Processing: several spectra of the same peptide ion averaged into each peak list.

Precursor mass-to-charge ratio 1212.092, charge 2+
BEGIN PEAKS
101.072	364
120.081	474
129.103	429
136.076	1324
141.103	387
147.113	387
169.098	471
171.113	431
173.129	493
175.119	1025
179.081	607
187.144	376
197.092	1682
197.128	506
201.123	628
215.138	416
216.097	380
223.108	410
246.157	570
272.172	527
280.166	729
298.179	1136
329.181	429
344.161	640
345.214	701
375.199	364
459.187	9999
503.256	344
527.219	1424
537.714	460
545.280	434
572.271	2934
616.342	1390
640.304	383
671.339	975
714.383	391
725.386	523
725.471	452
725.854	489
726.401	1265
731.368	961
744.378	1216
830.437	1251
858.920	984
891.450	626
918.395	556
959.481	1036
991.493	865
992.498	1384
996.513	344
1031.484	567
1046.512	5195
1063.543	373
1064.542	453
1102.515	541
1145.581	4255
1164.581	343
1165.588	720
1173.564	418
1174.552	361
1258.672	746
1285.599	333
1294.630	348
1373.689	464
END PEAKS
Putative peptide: KGEEKM(ox)PSFDIVSEVDLQEAR (0.98)
Calculated mass: 2422.1686 Da
Cleavages seen: 12 of 20
Order not fixed by the main ion series: K1-F9
Fragment annotation: y9 at 1046.512, y10 at 1145.581, y5 at 616.342, y7 at 830.437, y8 at 959.481, y1 at 175.119, y6 at 731.368, y11 at 1258.672, y2 at 246.157, imm. F at 120.081, b2-NH3 at 169.098, y12 at 1373.689, y3 at 375.199, imm. Q at 101.072, y4 at 503.256

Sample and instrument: Sample origin: Escherichia coli. Fragmented by HCD.